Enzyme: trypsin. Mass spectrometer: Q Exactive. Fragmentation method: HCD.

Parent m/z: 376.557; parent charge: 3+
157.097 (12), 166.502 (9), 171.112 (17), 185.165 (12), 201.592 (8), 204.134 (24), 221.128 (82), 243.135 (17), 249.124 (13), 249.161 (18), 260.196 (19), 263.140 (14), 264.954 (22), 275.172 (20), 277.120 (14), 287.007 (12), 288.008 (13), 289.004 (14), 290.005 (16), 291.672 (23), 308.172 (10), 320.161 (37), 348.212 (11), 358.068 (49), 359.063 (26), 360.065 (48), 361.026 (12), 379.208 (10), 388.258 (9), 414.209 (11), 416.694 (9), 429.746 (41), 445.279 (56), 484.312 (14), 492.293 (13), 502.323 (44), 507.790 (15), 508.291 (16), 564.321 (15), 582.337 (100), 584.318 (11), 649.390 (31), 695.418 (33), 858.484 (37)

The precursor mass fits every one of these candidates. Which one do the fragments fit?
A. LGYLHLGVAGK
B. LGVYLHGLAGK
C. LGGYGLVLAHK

B, peptide LGVYLHGLAGK. Count of matched b and y ions: 5 for A, 12 for B and 2 for C.

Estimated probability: 99%
Peak assignments:
  171.11 b_2
  204.13 y_2
  275.17 y_3
  291.67 y_6²⁺
  308.17 internal-LHG
  320.16 internal-GVY
  348.21 y_7²⁺
  379.21 internal-HGLA
  388.26 y_4
  429.75 y_8²⁺
  445.28 y_5
  507.79 y_10²⁺
  508.29 y_10²⁺+i
  582.34 y_6
  695.42 y_7
  858.48 y_8